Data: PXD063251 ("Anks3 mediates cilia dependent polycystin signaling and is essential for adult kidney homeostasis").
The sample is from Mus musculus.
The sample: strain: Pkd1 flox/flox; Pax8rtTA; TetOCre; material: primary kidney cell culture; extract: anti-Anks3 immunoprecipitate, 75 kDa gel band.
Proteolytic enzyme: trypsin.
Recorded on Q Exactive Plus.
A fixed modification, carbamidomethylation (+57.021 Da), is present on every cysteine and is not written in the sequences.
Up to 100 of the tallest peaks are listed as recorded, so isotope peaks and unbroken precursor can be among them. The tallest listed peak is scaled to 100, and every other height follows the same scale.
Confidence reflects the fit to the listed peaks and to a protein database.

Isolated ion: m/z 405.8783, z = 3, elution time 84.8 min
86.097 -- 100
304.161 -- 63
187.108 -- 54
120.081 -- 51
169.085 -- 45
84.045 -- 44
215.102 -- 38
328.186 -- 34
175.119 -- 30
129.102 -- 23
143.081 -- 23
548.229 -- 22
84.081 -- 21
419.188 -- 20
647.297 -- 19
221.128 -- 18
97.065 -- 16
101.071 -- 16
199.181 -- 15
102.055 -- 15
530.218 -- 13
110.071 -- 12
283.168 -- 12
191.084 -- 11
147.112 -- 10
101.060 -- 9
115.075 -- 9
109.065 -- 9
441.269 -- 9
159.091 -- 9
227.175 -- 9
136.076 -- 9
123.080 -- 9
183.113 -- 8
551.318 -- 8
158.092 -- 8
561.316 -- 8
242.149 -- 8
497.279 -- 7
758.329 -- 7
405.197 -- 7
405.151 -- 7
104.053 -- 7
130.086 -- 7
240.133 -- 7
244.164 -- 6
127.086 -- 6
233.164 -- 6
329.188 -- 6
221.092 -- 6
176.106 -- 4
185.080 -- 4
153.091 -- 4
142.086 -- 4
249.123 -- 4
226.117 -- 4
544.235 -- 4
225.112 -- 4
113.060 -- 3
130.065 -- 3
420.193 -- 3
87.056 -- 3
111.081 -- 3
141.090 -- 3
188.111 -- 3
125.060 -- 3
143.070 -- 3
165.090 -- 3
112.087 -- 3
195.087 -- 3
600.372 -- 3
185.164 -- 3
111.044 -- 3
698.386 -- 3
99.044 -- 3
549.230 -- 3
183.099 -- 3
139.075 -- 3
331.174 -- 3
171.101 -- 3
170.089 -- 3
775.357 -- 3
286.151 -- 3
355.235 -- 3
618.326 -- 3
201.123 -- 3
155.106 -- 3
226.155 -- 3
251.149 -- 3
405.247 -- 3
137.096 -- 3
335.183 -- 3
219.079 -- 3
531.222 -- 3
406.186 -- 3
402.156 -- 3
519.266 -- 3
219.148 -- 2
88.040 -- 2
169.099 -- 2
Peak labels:
175.119  y1 +R
304.161  y2 +E
419.188  y3 +D
548.229  y4 +E
647.297  y5 +V
775.357  y6 +Q
215.102  b2 +DV
328.186  b3 +L
441.269  b4 +L
158.092  y1-NH3
286.151  y2-H2O
530.218  y4-H2O
758.329  y6-NH3
551.318  b5-H2O
88.040  a1
187.108  a2
199.181  int(LL-CO)
227.175  int(LL)
242.149  int(LQ)
355.235  int(LLQ)
84.045  imm(E-H2O)
86.097  imm(L/I)
101.071  imm(Q)
102.055  imm(E)
112.087  imm(R-NH3)
188.111  a2 13C
329.188  b3 13C
420.193  y3 13C
531.222  y4-H2O 13C
549.230  y4 13C
Peptide call: DVLLQVEDER [near certain, 99%]
Molecular formula: C51H86N14O20; Calculated mass: 1214.6143 Da; Explained intensity: 53%; Cleavages seen: 8 of 9; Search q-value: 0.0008; Species: Mus musculus; Neutral mass: 1214.613 Da; Stretches of unproven order: D1-V2